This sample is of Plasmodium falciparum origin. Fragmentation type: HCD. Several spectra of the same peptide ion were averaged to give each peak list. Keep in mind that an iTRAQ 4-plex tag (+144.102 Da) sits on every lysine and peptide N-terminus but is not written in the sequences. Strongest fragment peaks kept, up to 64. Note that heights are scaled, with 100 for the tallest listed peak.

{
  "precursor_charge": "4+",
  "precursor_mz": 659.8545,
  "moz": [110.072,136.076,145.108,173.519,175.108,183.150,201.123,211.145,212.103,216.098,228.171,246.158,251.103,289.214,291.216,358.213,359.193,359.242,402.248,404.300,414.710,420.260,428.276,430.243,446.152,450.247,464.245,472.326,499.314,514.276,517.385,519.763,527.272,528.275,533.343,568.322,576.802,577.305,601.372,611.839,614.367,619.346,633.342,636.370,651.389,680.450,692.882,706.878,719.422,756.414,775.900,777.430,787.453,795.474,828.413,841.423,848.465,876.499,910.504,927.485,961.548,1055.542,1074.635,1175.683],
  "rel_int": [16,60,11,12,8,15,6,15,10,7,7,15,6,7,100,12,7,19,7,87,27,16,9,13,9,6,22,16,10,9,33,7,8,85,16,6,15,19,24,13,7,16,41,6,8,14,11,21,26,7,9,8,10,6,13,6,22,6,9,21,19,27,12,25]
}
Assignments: 291.216 [y1 +K], 404.300 [y2 +I], 517.385 [y3 +L], 680.450 [y4 +Y], 795.474 [y5 +D], 910.504 [y6 +D], 430.243 [b3 +GID], 828.413 [b6 +FHN], 414.710 [b6^2], 927.485 [b7 +V], 464.245 [b7^2], 1055.542 [b8 +Q], 528.275 [b8^2], 576.802 [b9^2 +P], 633.342 [b10^2 +L], 706.878 [b11^2 +F], 756.414 [b12^2 +V], 402.248 [a3], 183.150 [PL-28 internal], 211.145 [PL internal], 216.098 [SGA internal], 358.213 [PLF internal], 110.072 [immonium H], 136.076 [immonium Y], 145.108 [cleaved tag], 577.305 [b9^2+i]
Candidate sequences:
1. GIDFHNVQPLFVSGADDYLIK (firm)
Elemental formula: C117[13C]6H186N28[15N]2O34 | Theoretical neutral mass: 2635.3890 Da | Backbone bonds with an ion: 14 of 20 | Stretches of unproven order: G1-D3, F4-N6, S13-A15